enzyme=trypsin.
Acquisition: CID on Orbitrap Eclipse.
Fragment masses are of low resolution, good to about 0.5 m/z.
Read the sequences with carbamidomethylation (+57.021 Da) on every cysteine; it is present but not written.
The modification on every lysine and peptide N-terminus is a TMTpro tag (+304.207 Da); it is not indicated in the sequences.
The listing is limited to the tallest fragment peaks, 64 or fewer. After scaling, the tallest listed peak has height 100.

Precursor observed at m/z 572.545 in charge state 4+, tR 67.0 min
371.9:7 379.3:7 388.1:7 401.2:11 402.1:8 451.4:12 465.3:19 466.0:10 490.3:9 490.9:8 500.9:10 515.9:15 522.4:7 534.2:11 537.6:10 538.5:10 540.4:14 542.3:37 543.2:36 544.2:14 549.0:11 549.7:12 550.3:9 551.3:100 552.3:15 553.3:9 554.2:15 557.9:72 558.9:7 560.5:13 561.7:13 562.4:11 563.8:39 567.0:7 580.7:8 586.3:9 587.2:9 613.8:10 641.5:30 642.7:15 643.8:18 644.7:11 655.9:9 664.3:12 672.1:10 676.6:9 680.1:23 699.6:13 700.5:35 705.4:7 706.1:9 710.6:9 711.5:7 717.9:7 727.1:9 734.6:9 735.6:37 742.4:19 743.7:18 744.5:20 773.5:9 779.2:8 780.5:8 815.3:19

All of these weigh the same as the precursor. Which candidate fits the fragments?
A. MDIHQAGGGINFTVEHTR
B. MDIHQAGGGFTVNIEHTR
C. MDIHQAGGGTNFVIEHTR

Candidate A. Matched b and y ions per candidate: 19 for A, 15 for B and 15 for C.

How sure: confident
What each peak is: {"551.3": "b2", "557.9": "b8^2+", "542.3": "y4", "680.1": "y13^2+", "742.4": "y6", "465.3": "b5^2+", "552.3": "b2 isotope", "664.3": "b3", "500.9": "b6^2+", "586.3": "b9^2+", "773.5": "b12^2+ or a4", "371.9": "y6^2+"}